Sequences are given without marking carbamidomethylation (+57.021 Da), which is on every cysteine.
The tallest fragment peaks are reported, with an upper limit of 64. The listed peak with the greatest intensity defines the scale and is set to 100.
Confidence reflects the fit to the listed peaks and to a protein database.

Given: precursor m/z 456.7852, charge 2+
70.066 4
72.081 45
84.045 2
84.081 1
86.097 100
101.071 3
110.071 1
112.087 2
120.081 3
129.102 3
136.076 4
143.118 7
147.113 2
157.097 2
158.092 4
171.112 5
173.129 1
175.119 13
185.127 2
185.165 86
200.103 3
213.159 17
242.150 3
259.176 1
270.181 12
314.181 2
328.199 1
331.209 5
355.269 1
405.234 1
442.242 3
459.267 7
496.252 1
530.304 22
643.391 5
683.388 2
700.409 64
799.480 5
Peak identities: 72.08 imm V, 84.05 imm Q-NH3, 86.10 imm L/I, 101.07 imm Q, 112.09 imm R-NH3, 129.10 internal-VG-CO, 143.12 internal-GL-CO, 157.10 internal-VG, 158.09 y1-NH3, 171.11 internal-GL, 175.12 y1, 185.13 internal-LA, 185.17 a2, 200.10 internal-AQ, 213.16 b2, 242.15 internal-GLA, 270.18 b3, 314.18 y3-NH3, 331.21 y3, 442.24 y4-NH3, 459.27 y4, 530.30 y5, 643.39 y6, 683.39 y7-NH3, 700.41 y7, 799.48 y8
Hits: {"LVGLAQGVR": 0.99}
Modifications: none; Monoisotopic mass: 911.5553 Da; Intensity explained: 94%; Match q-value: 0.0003; Residues whose order the peaks leave open: G7-V8

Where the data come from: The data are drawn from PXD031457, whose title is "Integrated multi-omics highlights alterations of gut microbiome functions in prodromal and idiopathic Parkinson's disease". Sample details: organism: human gut metagenome; material: feces. Cleavage enzyme: trypsin. Instrument of acquisition: Q Exactive HF.